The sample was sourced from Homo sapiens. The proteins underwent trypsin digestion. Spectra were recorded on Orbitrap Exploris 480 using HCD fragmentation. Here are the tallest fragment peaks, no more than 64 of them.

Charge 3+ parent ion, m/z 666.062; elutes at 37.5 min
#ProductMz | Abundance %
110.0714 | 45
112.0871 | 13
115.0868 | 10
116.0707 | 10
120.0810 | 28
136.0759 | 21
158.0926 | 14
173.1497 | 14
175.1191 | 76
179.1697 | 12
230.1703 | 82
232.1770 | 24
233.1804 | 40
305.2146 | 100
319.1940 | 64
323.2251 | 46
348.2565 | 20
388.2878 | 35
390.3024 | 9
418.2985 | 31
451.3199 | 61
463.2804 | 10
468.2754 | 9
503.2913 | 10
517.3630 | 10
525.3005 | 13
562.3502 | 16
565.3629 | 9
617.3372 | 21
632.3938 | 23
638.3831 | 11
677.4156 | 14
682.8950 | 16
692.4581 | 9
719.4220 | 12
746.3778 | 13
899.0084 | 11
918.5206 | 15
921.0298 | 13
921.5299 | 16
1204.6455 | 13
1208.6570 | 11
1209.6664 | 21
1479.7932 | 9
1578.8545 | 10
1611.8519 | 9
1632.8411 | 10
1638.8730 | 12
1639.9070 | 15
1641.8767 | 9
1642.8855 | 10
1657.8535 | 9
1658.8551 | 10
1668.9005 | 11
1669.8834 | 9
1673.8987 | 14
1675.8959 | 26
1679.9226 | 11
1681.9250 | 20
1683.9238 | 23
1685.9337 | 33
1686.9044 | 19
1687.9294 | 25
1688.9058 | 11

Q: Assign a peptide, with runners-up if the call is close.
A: [TMTpro]-LVDSVK[TMTpro]ENAGTVR
Confidence: 99%

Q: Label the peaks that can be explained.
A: imm(R-NH3) = 112.0871, y1-NH3+ = 158.0926, y1+ = 175.1191, cleaved tag = 305.2146, a1+ = 390.3024, b1+ = 418.2985, y5+ = 503.2913, b2+ = 517.3630, y6+ = 617.3372, b3+ = 632.3938, y10++ = 682.8950, b4+ = 719.4220, y7+ = 746.3778, y11+ = 1479.7932, y12+ = 1578.8545

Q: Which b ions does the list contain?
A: b1, b2, b3 and b4.